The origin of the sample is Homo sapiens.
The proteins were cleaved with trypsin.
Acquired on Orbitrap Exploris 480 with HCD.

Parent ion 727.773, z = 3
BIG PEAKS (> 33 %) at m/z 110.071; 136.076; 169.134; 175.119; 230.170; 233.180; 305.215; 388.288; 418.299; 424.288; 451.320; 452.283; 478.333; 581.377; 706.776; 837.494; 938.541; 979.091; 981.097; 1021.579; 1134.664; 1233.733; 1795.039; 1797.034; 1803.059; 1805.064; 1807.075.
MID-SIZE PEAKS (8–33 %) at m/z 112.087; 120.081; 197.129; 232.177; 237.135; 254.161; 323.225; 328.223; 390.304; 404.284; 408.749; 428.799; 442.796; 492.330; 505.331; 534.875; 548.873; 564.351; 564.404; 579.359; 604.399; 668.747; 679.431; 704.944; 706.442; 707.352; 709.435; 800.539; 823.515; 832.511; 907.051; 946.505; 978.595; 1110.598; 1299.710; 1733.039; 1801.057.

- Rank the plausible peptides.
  {"(+304.21)-FK(+304.21)VLM(+15.99)TQQPRPVL": "99%"}

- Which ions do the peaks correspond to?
  112.087 imm R-NH3
120.081 imm F
305.215 tag ion
328.223 y3
424.288 a1
442.796 b2++
452.283 b1
492.330 b3++
548.873 b4++
564.351 y5-NH3
581.377 y5
706.442 p-CH4SO+++
706.776 p-CH4SO+++ isotope
709.435 y6
837.494 y7
938.541 y8
1021.579 y9-CH4SO
1134.664 y10-CH4SO
1233.733 y11-CH4SO

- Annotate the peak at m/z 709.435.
  The peak at m/z 709.435 comes from y6, that is, the last 6 residues (QPRPVL), charge 1+.

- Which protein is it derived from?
  H/ACA ribonucleoprotein complex subunit 3 (NOP10, Q9NPE3), residues 52 to 64.

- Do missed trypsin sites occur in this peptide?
  No cut occurred after K2, so the count is 1.

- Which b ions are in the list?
  b1, b2, b3 and b4.